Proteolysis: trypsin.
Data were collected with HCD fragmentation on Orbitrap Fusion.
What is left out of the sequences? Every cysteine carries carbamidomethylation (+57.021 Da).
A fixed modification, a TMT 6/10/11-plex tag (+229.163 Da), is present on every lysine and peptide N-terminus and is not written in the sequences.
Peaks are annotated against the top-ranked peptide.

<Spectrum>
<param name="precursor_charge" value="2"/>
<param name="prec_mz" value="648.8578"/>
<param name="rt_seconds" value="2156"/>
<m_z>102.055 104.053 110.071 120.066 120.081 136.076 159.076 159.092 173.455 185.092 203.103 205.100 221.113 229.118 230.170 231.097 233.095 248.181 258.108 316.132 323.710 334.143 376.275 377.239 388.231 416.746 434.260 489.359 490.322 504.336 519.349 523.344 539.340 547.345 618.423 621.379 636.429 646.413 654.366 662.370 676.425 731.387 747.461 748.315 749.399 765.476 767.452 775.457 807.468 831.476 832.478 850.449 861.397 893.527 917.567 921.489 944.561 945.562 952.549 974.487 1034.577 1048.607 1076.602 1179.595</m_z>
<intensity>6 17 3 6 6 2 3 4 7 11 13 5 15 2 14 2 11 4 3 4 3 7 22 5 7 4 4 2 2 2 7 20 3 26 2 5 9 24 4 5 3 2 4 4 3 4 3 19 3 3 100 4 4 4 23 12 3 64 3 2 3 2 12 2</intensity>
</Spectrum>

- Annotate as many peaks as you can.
  y(1) 120.066; y(2) 221.113; b(1) 377.239; b(2) 434.260; b(3) 547.345; b(4) 646.413; b(5) 775.457; b(6) 832.478; b(7) 945.562; b(8) 1076.602; y(1)-H2O 102.055; y(2)-H2O 203.103; y(3)-H2O 334.143; a(3) 519.349; a(4) 618.423; a(5) 747.461; a(7) 917.567; a(8) 1048.607; internal MT-CO 205.100; internal VE 229.118; internal MT 233.095; imm(M) 104.053; imm(F) 120.081; whole tag 230.170

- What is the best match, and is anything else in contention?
    FGIVEGLMTT: 99%

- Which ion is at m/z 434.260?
  m/z 434.260: b(2), the first 2 residues (FG), charge 1+.

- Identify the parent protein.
  Glyceraldehyde-3-phosphate dehydrogenase (GAPDH, P04406), residues 168 to 177; number of other genes with the same peptide: 1.